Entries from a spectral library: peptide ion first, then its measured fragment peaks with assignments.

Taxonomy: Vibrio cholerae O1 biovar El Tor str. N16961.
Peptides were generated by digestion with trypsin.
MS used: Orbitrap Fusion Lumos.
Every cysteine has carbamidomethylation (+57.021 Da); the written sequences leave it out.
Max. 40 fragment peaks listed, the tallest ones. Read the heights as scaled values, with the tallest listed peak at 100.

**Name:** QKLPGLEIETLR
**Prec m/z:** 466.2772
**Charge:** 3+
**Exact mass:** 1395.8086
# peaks
[102.055,14] immonium E
[110.071,13]
[120.081,100] b(2)-H2O^2+
[129.103,16]
[132.102,8]
[136.076,98]
[147.113,9]
[169.061,12]
[175.119,38] y(1)
[177.103,10]
[185.165,15]
[197.128,13]
[215.139,8]
[243.134,11]
[275.122,13]
[279.098,10]
[283.144,10]
[288.204,8] y(2)
[303.117,10]
[312.179,20]
[363.026,8]
[389.251,15] y(3)
[394.214,13]
[433.085,15]
[443.214,10]
[451.728,27]
[459.247,68]
[472.327,15]
[518.293,31] y(4)
[533.260,27]
[572.329,39]
[631.379,25] y(5)
[673.378,24]
[693.357,9]
[720.405,17]
[721.426,9]
[742.410,8] y(6)-H2O
[760.420,14] y(6)
[787.420,21]
[902.447,28]
Estimated confidence: confident, 99%

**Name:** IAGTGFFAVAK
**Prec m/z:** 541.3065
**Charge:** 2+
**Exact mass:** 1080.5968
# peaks
[101.071,10]
[110.072,17]
[120.081,58] immonium F
[129.103,34] y(1)-H2O
[136.076,41]
[147.113,26] y(1)
[157.134,75] a(2)
[171.149,13]
[175.119,27]
[185.092,12]
[185.129,53] b(2)
[197.128,13]
[199.180,10]
[201.123,12] y(2)-NH3
[213.087,24]
[218.150,10] y(2)
[235.145,14]
[242.151,13] b(3)
[244.166,14]
[262.151,15]
[326.173,22]
[341.219,55]
[388.258,13] y(4)
[440.234,13]
[535.330,12] y(5)
[634.300,12]
[643.383,11]
[644.385,12]
[646.359,10]
[652.340,25]
[656.364,14]
[662.328,11]
[706.384,16]
[733.366,15]
[739.417,29] y(7)
[765.424,14]
[864.451,10]
[897.483,100] y(9)
[950.512,14] y(10)-H2O
[968.521,68] y(10)
Estimated confidence: confident, 99%